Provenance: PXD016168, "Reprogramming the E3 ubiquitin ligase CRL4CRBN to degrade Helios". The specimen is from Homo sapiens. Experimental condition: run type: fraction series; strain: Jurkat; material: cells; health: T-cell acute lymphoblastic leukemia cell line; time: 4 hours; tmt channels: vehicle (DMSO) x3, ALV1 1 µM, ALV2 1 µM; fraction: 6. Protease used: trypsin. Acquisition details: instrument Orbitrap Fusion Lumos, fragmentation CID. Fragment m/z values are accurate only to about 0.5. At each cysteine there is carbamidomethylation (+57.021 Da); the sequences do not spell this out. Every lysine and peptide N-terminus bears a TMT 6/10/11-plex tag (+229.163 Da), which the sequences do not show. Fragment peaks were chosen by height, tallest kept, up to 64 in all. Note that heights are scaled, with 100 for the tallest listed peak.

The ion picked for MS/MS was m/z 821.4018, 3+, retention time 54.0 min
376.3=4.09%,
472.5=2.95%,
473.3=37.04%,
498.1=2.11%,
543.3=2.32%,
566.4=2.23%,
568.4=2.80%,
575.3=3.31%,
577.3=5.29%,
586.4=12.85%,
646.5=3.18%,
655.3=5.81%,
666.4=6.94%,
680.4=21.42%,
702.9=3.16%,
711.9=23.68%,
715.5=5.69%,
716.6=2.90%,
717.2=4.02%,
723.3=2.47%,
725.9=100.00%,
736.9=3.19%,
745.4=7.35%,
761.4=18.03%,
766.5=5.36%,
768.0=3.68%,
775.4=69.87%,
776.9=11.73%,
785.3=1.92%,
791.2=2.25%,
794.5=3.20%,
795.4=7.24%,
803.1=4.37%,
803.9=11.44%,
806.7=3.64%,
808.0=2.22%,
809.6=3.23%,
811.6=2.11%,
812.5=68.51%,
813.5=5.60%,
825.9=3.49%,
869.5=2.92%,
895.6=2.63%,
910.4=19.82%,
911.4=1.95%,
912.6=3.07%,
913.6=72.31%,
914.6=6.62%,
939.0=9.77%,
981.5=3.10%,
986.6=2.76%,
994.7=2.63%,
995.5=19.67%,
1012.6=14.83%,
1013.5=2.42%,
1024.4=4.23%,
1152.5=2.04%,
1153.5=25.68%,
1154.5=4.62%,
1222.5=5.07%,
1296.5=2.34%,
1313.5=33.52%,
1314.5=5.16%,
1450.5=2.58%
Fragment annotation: 725.9 b(10)++ | 913.6 y(6)+ | 775.4 b(11)++ | 812.5 y(5)+ | 473.3 y(2)+ | 1313.5 b(9)+ | 1153.5 b(8)+ | 711.9 y(10)-NH3++ | 910.4 b(6)+ | 995.5 b(15)++ | 1012.6 y(7)+ | 586.4 y(3)+ | 776.9 y(11)++ | 939.0 b(14)++ | 795.4 b(5)+ | 666.4 b(4)+ | 914.6 y(6)+ isotope | 655.3 y(9)++ | 715.5 y(4)+ | 813.5 y(5)+ isotope | 577.3 b(8)++ | 1314.5 b(9)+ isotope | 1154.5 b(8)+ isotope | 1024.4 b(7)+ | 376.3 y(1)+ | 575.3 y(8)++ | 794.5 y(5)-H2O+ | 716.6 y(4)+ isotope | 895.6 y(6)-H2O+ | 994.7 y(7)-H2O+ | 1450.5 b(10)+ | 1013.5 y(7)+ isotope | 1296.5 b(9)-NH3+ | 911.4 b(6)+ isotope
Suggested sequence: SGYEEDNECHVTPELPK, 99%
Mods: only the fixed ones | Molecular formula: C100[13C]8H166N24[15N]2O37S | Error: -0.1 ppm | Bonds covered: 13 of 16 | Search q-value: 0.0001 | Source protein: A-kinase anchor protein 11 (AKAP11, Q9UKA4) | Position in protein: 1493-1509 | Species: Homo sapiens | Residues whose order the peaks leave open: S1-E4